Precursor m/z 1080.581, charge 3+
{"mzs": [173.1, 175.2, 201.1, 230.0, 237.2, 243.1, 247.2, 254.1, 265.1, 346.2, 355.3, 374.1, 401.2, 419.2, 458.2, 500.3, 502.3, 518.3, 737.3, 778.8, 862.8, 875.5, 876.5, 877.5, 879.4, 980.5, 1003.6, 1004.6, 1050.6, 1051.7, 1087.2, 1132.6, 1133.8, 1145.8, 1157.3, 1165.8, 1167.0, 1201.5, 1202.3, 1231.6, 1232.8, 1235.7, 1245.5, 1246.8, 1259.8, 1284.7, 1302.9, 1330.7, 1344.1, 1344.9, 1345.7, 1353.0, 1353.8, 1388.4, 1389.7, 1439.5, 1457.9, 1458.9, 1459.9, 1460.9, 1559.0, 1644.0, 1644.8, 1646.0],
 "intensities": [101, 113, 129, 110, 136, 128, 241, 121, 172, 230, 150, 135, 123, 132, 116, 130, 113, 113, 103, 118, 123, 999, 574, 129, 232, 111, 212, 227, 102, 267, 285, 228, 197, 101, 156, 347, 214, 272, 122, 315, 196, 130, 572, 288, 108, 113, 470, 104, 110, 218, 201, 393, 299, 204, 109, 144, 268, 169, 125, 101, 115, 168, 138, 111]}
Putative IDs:
  YTVTATNSAGTATEN(+0.98)LSVIVLEKPGPPVGPVR (fair)
Neutral mass: 3238.721 Da
Ion assignments: {"875.5": "y9", "876.5": "y9 13C", "1245.5": "y25²⁺ or y12", "1353.0": "y27²⁺", "1165.8": "y23²⁺", "1231.6": "b24²⁺", "1087.2": "y21²⁺", "1201.5": "y24²⁺", "1457.9": "y14", "1051.7": "y20²⁺", "879.4": "y17²⁺", "346.2": "b3-H2O", "1132.6": "y11", "1344.9": "y13", "1003.6": "y10", "1388.4": "y28²⁺", "1345.7": "y13 13C", "265.1": "b2", "1458.9": "y14 13C", "1644.0": "y16", "1644.8": "y16 13C", "237.2": "a2", "518.3": "b5-H2O", "175.2": "y1", "502.3": "y10²⁺"}

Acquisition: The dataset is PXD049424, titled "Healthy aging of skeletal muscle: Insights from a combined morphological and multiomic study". Origin (species): Homo sapiens. Conditions of this sample: material: skeletal muscle biopsy; clinical group: healthy (no neuromuscular disorder); extract: whole tissue protein lysate, tryptic digest. Digestion was done with trypsin. MS2 spectra: HCD, acquired on Orbitrap Fusion Lumos. The fragment scans are low resolution (about ±0.5 m/z).